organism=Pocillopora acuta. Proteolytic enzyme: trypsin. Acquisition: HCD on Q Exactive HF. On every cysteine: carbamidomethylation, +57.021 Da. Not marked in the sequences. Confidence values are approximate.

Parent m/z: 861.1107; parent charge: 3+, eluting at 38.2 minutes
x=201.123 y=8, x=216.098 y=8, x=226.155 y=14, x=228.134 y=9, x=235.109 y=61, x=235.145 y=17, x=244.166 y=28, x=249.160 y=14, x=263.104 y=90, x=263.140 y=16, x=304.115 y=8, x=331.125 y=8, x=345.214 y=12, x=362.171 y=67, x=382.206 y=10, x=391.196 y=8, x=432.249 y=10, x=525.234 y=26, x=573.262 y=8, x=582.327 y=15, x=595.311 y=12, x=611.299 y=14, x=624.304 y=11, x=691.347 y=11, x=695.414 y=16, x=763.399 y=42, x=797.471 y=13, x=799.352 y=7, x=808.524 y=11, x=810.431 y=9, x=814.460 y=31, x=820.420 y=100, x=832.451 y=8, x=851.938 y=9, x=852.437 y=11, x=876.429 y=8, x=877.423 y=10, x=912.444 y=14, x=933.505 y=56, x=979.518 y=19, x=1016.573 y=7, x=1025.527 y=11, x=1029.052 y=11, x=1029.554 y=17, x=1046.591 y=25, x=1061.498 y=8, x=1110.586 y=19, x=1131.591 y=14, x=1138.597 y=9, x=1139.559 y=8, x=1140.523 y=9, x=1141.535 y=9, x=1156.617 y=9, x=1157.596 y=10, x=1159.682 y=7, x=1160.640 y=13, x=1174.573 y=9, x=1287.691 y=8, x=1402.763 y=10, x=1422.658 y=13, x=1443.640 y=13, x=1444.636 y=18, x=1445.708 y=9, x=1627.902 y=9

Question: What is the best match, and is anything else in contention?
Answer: DFVYVSQDPKDQLLLGPAYSTPK (99%)

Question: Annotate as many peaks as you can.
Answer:
244.166	y2
345.214	y3
432.249	y4
595.311	y5
763.399	y7
382.206	y7^2
820.420	y8
933.505	y9
1046.591	y10
1159.682	y11
1402.763	y13
1627.902	y15
814.460	y15^2
979.518	y18^2
1029.052	y19^2
1110.586	y20^2
263.104	b2
362.171	b3
525.234	b4
624.304	b5
1422.658	b12
226.155	y2-H2O
1029.554	y10-NH3
235.109	a2
216.098	internal-SQ
235.145	internal-VY-CO
263.140	internal-VY
331.125	internal-SQD
582.327	internal-PKDQL
695.414	internal-PKDQLL

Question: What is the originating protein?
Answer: acetyl-CoA C-acyltransferase (pdam_00008936, A0A3M6T7F7, Pocillopora damicornis), residues 348 to 370; number of other genes with the same peptide: 1.

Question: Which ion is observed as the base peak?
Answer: The signal at m/z 820.420 is annotated y8: the last 8 residues (GPAYSTPK), charge 1+.

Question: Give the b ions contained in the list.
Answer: b2, b3, b4, b5 and b12.

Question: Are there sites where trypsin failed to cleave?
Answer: 1 missed: after K10.